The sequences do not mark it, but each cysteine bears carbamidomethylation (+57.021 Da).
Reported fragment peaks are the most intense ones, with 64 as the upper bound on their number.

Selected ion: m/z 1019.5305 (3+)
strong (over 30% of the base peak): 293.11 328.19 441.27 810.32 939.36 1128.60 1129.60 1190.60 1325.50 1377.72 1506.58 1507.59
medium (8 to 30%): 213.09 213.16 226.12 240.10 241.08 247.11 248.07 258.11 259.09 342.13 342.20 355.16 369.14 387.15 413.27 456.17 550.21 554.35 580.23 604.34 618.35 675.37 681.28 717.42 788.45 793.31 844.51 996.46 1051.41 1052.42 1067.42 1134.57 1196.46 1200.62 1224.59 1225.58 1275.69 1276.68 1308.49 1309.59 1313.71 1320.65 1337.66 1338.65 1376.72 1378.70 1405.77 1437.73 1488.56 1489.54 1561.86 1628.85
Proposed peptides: {"SCTDSELLLHPELLSQEFLLLTLEQK": "tentative"}
Assigned peaks:
618.35  y5
844.51  y7
1561.86  y13
248.07  b2
793.31  b7
Likely co-fragmented peptide: IVDILYATDEGFVIPDEGGPQEEQEEY, 3+, precursor 1019.13. Ions: b2 213.16, b3 328.19, b4 441.27, b5 554.35, b6 717.42, b7 788.45, b11 1190.60, b12 1337.66

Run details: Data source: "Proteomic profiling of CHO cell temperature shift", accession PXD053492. Material from Cricetulus griseus was analysed. The sample: strain: CHO-K1 (monoclonal antibody producing); material: cells; medium: SFM-II; treatment: temperature shift to 31 °C. Digestion: trypsin. The measurements used Orbitrap Eclipse as the mass spectrometer and HCD for fragmentation.